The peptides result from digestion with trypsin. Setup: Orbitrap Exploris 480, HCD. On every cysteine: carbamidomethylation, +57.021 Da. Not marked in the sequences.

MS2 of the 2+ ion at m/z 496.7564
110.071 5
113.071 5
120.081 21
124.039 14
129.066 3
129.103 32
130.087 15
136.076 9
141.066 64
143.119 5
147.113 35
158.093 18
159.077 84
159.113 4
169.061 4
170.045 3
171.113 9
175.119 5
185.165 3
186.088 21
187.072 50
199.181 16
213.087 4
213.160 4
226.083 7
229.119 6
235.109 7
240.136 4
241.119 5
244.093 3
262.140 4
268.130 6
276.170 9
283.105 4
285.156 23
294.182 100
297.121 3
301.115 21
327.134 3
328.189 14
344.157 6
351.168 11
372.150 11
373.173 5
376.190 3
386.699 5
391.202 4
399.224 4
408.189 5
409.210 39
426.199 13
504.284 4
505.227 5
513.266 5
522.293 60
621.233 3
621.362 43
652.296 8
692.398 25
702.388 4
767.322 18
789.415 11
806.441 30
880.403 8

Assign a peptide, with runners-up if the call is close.
* GENAVLDFK, confident

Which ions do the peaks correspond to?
{"y1": 147.11, "y2": 294.18, "y3": 409.21, "y4": 522.29, "y5": 621.36, "y6": 692.40, "y7": 806.44, "b2": 187.07, "b3": 301.12, "b4": 372.15, "y1-H2O": 129.10, "y1-NH3": 130.09, "y2-H2O": 276.17, "y3-H2O": 391.20, "y4-H2O": 504.28, "y7-NH3": 789.42, "b2-H2O": 169.06, "b3-H2O": 283.11, "a2": 159.08, "a4": 344.16, "internal AV-CO": 143.12, "internal NA-CO": 158.09, "internal AV": 171.11, "internal VL-CO": 185.17, "internal NA": 186.09, "internal VL": 213.16, "internal EN-H2O": 226.08, "internal LD": 229.12, "internal EN": 244.09, "internal NAV": 285.16, "internal VLD": 328.19, "internal LDF": 376.19, "internal AVLD": 399.22, "immonium F": 120.08}

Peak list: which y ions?
y1, y2, y3, y4, y5, y6 and y7.